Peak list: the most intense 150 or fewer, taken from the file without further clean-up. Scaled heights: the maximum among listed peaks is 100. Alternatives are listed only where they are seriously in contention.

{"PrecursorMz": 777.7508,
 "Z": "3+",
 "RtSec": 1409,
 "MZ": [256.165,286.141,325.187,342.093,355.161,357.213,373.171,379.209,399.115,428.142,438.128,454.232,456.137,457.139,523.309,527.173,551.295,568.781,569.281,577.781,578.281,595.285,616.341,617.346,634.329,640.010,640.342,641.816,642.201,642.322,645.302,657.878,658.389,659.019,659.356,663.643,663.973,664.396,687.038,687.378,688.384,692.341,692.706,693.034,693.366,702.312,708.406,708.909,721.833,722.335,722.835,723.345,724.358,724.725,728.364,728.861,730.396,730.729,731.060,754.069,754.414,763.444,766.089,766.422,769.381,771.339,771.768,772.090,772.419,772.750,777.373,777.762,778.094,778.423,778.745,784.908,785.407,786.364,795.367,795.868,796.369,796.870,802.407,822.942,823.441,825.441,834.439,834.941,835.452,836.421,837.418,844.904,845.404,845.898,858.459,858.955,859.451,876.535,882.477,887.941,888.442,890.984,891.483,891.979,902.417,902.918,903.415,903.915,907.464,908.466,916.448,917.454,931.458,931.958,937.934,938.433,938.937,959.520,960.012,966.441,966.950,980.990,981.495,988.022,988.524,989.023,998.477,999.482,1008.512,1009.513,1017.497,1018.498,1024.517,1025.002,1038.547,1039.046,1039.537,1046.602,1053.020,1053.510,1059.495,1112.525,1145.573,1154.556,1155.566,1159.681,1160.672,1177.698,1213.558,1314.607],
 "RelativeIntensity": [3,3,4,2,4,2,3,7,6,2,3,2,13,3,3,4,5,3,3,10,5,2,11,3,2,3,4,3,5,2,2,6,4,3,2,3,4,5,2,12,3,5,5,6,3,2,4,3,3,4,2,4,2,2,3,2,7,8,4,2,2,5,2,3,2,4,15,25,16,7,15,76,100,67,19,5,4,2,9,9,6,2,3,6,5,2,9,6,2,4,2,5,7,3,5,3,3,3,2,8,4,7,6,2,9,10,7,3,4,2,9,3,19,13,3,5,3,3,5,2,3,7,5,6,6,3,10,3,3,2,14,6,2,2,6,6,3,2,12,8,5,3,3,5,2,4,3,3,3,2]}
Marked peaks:
256.165: b3
357.213: b4
551.295: b6
568.781: y11-H2O²⁺
569.281: y11-H2O²⁺+i
577.781: y11²⁺
578.281: y11²⁺+i
616.341: y6
617.346: y6+i
634.329: y12²⁺
657.878: b13²⁺
687.378: y7
688.384: y7+i
708.406: b14²⁺
708.909: b14²⁺+i
728.364: y14²⁺
728.861: y14²⁺+i
730.396: y21³⁺
730.729: y21³⁺+i
731.060: y21³⁺+2i
754.069: y22³⁺
763.444: b8
784.908: y15²⁺
785.407: y15²⁺+i
802.407: y8
822.942: b16²⁺
823.441: b16²⁺+i
825.441: y16-H2O²⁺
834.439: y16²⁺
834.941: y16²⁺+i
858.459: b17²⁺
858.955: b17²⁺+i
859.451: b17²⁺+2i
876.535: b9
882.477: y17-NH3²⁺
890.984: y17²⁺
891.483: y17²⁺+i
891.979: y17²⁺+2i
916.448: y9
917.454: y9+i
959.520: y18²⁺
988.022: y19²⁺
988.524: y19²⁺+i
989.023: y19²⁺+2i
1017.497: y10
1018.498: y10+i
1038.547: y20²⁺
1039.046: y20²⁺+i
1046.602: b11-H2O
1154.556: y11
1155.566: y11+i
1159.681: b12-H2O
1177.698: b12
Sequence: AALTGHLVLSTLHTNDAPGTVSR - firm
Modifications: none
Elemental formula: C100H167N31O33
Explained intensity: 27%
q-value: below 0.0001
Stretches of unproven order: S10-T11, P18-R23
Probable second peptide in the scan: AAVTTNPNFC[+57.0215]LGYK [z=2] - b8 769.381, y8 998.477, y9 1112.525, y11 1314.607

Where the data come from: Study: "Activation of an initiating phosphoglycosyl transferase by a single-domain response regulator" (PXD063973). Taxon: Myxococcus xanthus DK 1622. Experimental condition: strain: DK1622 background; material: cells. The proteins underwent trypsin digestion. The mass spectrometer used was Orbitrap Exploris 480, with HCD as the fragmentation method.